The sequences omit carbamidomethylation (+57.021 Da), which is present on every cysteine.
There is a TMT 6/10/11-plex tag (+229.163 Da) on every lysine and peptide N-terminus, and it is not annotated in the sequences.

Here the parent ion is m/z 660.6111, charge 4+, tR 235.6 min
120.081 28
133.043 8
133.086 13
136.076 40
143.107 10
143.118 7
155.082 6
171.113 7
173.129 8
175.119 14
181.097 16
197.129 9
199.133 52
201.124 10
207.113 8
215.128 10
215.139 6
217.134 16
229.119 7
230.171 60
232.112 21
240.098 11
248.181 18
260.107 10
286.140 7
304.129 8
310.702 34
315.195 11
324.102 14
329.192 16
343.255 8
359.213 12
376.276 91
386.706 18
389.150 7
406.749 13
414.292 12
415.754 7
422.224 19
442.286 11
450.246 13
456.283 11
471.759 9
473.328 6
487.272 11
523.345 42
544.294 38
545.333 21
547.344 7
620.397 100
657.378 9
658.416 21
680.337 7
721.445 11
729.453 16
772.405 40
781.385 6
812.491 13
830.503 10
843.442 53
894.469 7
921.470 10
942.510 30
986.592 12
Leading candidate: EQGIDAVLAYCVEQLTPFK
How sure: 99%
PTMs: only the fixed ones; Mass error: +2.7 ppm; Explained intensity: 60%; Backbone bonds with an ion: 11 of 18; Precursor neutral mass: 2638.415 Da; Stretches of unproven order: L8-L15
Peak assignments: {"120.081": "imm F", "133.043": "imm C(cam)", "136.076": "imm Y", "143.118": "internal GI-CO", "171.113": "internal GI", "197.129": "internal LT-H2O", "201.124": "internal ID-CO", "215.139": "internal LT", "229.119": "internal ID", "230.171": "tag ion", "232.112": "internal CV-CO", "260.107": "internal CV", "286.140": "internal GID", "310.702": "y3²⁺", "324.102": "internal YC", "359.213": "b1", "376.276": "y1", "389.150": "internal CVE", "487.272": "b2", "523.345": "y2", "544.294": "b3", "620.397": "y3", "657.378": "b4", "721.445": "y4", "772.405": "b5", "843.442": "b6", "942.510": "b7"}

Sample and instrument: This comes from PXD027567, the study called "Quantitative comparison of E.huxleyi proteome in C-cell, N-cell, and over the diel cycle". Derived from Emiliania huxleyi. The protein sample was treated with trypsin for digestion. Recorded with HCD fragmentation (instrument: Q Exactive HF).